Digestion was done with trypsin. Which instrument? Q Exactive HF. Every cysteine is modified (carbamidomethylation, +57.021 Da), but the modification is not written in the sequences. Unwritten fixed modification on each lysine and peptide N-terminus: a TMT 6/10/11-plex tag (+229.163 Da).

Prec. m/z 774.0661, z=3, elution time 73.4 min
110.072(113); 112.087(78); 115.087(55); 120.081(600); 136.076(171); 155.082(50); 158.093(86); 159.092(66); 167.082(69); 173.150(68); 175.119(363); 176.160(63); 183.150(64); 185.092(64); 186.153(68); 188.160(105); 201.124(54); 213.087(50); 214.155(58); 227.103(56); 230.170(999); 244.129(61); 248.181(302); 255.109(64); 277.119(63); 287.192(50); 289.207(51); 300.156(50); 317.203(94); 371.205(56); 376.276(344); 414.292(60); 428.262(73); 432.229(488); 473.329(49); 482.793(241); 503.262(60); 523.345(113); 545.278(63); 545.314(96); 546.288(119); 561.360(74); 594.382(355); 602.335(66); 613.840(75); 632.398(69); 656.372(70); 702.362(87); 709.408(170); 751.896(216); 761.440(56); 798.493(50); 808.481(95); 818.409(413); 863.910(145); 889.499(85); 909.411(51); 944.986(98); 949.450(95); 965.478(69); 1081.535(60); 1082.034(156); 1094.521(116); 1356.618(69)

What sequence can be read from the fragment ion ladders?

Precursor: m/z 774.0661; charge: 3+; neutral mass: 2319.176 Da.

y series (read from the C-terminus; start 19.018, water plus a proton):
y1 376.276: +357.258 = K(+229.16)
y2 523.345: +147.069 = F
y3 594.382: +71.037 = A
y4 709.408: +115.026 = D
y5 808.481: +99.073 = V
Gap from the last y ion to MH+: 1511.70 = a stretch that the mass alone does not identify

The b-ion series, read from the N-terminus, with a start of 1.007 (one proton):
b1 317.203: +316.196 = S with the terminal +229.16
b2 432.229: +115.026 = D
b3 545.314: +113.085 = L/I
b4 602.335: +57.021 = G
b6 818.409: +216.074 = possibly D + T, or E + S
b7 965.478: +147.069 = F
b8 1094.521: +129.043 = E
b10 1356.618: +262.097 = possibly D + F, or M + M

Across the two ladders, b 1356.618 to the complement of y 808.481: 156.09 = R

What the steps support is SDLG<gap 216.074>FE<gap 262.097>RVDAFK; they leave the rest open. L is written for L/I.

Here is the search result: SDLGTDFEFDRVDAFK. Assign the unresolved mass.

TD accounts for the 216.074 gap (calc. 216.075).
FD accounts for the 262.097 gap (calc. 262.095).
Whole peptide: calculated 2319.179 Da, measured 2319.176.

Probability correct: 99%
Annotated peaks: R-NH3 immonium 112.087 | F immonium 120.081 | cleaved tag 230.170 | internal FE 277.119 | a1 289.207 | b1 317.203 | internal DRV 371.205 | y1 376.276 | b2 432.229 | y6^2 482.793 | y2 523.345 | b3 545.314 | y3 594.382 | b4 602.335 | y8^2 613.840 | y4 709.408 | y10^2 751.896 | y5 808.481 | b6 818.409 | b13^2 863.910 | y14^2 944.986 | b7 965.478 | b8 1094.521 | b10 1356.618